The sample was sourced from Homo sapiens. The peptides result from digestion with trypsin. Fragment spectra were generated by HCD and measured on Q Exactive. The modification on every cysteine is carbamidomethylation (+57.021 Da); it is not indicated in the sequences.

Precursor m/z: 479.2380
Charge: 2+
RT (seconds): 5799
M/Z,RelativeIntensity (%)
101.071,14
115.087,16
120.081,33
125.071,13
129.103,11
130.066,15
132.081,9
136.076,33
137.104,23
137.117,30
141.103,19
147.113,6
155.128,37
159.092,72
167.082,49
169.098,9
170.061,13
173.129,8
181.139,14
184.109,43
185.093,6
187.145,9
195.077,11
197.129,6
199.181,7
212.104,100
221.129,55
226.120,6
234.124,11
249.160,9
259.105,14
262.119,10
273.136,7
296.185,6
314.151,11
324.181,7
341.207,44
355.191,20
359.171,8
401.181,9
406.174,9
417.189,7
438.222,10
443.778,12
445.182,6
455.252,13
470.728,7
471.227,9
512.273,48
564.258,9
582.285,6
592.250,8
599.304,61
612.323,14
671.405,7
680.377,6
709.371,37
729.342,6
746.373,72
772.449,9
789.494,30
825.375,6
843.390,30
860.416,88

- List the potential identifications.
  PNFSGNWK(+8.01) (0.99)

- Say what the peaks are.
  F immonium 120.081 | y1-H2O 137.117 | y1 155.128 | W immonium 159.092 | a2 184.109 | b2-NH3 195.077 | b2 212.104 | int(NF-CO) 234.124 | int(SGN) 259.105 | int(NF) 262.119 | y2-NH3 324.181 | y2 341.207 | b3 359.171 | int(NFSG) 406.174 | y3-NH3 438.222 | int(SGNW) 445.182 | y3 455.252 | precursor-NH3^2 470.728 | y4 512.273 | y5 599.304 | y6-NH3 729.342 | y6 746.373 | y7-NH3 843.390 | y7 860.416

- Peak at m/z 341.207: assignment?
  At m/z 341.207: y2, corresponding to the last 2 residues (WK), charge 1+.

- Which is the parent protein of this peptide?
  Cellular retinoic acid-binding protein 2 (CRABP2, P29373), residues 2 to 9.

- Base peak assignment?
  m/z 212.104 = b2; the first 2 residues (PN), charge 1+.

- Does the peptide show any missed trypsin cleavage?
  The peptide contains none.